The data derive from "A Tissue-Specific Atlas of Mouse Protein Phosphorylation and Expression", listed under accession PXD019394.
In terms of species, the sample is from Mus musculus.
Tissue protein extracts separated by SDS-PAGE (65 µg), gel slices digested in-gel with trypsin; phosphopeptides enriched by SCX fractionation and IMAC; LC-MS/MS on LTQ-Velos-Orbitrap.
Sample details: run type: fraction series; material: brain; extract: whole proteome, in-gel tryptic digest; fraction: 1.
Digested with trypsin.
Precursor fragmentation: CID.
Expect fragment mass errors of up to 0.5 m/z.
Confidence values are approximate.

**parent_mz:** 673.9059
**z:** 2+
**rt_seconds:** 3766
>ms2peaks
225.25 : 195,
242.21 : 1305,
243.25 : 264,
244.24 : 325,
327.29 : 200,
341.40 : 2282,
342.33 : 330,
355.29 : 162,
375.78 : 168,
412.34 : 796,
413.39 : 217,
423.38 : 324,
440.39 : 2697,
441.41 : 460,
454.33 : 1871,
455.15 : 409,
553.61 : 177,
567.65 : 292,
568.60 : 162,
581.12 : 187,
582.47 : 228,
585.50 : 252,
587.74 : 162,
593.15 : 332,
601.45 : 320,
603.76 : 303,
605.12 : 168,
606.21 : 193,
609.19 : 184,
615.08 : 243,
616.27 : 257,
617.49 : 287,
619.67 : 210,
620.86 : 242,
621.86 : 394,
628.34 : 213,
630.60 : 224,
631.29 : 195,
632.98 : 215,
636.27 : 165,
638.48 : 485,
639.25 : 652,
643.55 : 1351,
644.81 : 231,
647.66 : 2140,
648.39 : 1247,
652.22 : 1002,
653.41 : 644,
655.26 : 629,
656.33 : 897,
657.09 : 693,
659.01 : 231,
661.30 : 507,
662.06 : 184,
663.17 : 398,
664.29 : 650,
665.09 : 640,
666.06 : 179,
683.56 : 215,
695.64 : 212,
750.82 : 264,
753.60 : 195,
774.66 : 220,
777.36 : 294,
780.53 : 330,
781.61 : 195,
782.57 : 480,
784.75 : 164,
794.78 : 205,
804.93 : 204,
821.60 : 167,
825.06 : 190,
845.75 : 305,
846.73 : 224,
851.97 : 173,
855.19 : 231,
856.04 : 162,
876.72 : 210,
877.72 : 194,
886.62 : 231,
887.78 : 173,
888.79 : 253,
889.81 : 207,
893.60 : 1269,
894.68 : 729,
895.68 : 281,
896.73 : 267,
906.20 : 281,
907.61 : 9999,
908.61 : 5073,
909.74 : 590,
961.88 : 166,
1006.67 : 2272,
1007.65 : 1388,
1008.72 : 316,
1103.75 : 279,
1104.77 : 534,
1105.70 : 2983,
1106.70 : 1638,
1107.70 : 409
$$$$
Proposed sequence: LQVVPNEIPLPK (prob. 0.99)
Modified residues: none | Elemental formula: C63H107N15O17 | Mass error: +0.2 ppm | Explained intensity: 57% | Backbone bonds with an ion: 6 of 11 | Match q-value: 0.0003 | From protein: Protocadherin Fat 2 (Fat2, Q5F226) | Location: 2680-2691 | Species: Mus musculus | Order not shown by the fragments: L1-Q2, P5-E7, P9-L10, P11-K12
Fragment ions: y_2 (244.24), y_4 (454.33), y_8 (907.61), y_9 (1006.67), y_10 (1105.70), b_2 (242.21), b_3 (341.40), b_4 (440.39), b_7 (780.53), b_8 (893.60), b_10 (1103.75), b_4-NH3 (423.38), a_4 (412.34), b_4 iso1 (441.41), y_4 iso1 (455.15), b_7 iso1 (781.61), b_8 iso1 (894.68), y_8 iso1 (908.61), y_9 iso1 (1007.65), y_10 iso1 (1106.70)